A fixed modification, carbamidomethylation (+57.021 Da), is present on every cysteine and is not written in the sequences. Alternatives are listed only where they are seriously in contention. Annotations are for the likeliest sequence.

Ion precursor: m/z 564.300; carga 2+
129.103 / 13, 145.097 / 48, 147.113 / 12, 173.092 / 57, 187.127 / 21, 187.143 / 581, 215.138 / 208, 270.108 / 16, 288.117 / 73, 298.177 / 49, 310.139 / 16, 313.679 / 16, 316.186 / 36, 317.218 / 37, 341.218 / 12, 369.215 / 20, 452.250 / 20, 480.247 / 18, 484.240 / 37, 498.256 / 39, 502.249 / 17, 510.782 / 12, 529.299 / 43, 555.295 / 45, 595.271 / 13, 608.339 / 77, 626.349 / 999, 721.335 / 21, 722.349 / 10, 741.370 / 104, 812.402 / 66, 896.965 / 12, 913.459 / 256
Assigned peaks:
y1 147.113
y3 317.218
y5 529.299
y6 626.349
y6++ 313.679
y7 741.370
y8 812.402
y9 913.459
b2 215.138
b3 316.186
b5 502.249
y1-H2O 129.103
y6-H2O 608.339
b3-H2O 298.177
b4-H2O 369.215
b5-H2O 484.240
a2 187.143
precursor-H2O++ 555.295
int. TA-CO 145.097
int. TA 173.092
int. PDG 270.108
int. TAD 288.117
int. DPP 310.139
int. PPDGI 480.247
What it could be:
1) TLTADPPDGIK (0.99)
PTMs: none; Theoretical neutral mass: 1126.5870 Da; Explained intensity: 95%; Backbone bonds with an ion: 7 of 10; Source protein: Ubiquitin-conjugating enzyme E2 S (UBE2S, Q16763); Taxon: Homo sapiens; Order taken from the database: T1-L2, P7-D8, G9-I10

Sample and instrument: The analysed material came from Homo sapiens. The peptide ions were fragmented by HCD.